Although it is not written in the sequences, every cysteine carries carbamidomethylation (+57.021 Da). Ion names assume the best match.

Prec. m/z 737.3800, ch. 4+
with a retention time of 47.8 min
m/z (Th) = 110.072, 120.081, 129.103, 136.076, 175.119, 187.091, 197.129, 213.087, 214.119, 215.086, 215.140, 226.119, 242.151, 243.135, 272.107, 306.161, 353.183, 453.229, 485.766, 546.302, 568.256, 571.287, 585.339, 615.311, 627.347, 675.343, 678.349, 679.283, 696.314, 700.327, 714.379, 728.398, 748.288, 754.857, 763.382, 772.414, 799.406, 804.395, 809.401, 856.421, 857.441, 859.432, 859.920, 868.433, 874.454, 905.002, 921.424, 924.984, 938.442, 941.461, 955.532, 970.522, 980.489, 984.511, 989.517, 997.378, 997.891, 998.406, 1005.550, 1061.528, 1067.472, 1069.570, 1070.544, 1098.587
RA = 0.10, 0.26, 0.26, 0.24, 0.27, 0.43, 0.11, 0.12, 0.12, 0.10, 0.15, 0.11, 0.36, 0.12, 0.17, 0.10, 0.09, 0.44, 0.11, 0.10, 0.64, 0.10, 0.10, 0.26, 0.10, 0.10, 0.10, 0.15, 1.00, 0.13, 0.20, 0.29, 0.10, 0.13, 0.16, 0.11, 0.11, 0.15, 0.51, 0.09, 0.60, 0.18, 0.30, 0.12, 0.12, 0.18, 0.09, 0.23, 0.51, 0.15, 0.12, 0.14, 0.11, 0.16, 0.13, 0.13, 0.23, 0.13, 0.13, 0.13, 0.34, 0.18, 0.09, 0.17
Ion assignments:
y1	175.119
y2	306.161
y3	453.229
y4	568.256
y5	696.314
y6	809.401
y7	938.442
y8	1067.472
y12++	754.857
y13++	804.395
y14++	868.433
y15++	924.984
b6	615.311
b7	728.398
b8	857.441
b9	970.522
b9++	485.766
b10	1098.587
b16++	905.002
b17+++	627.347
b19++	1069.570
y5-NH3	679.283
y7-NH3	921.424
y14-H2O++	859.432
y14-NH3++	859.920
y16-NH3++	980.489
b2-H2O	213.087
internal IE-CO	215.140
internal LQ	242.151
internal IE	243.135
imm F	120.081
Assignment: (ac)-TSANKAIELQLQVKQNAEELQDFMR
Match confidence: near certain, 99%
Theoretical neutral mass: 2945.4917 Da
Precursor mass error: -0.3 ppm
Explained intensity: 64%
Protein: RNA polymerase II-associated protein 3 (RPAP3, Q9H6T3)
Precursor neutral mass: 2945.491 Da
Stretches of unproven order: T1-A6, K14-N16

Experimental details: The sample was taken from Homo sapiens. Proteins were digested with trypsin. The fragments were produced by HCD.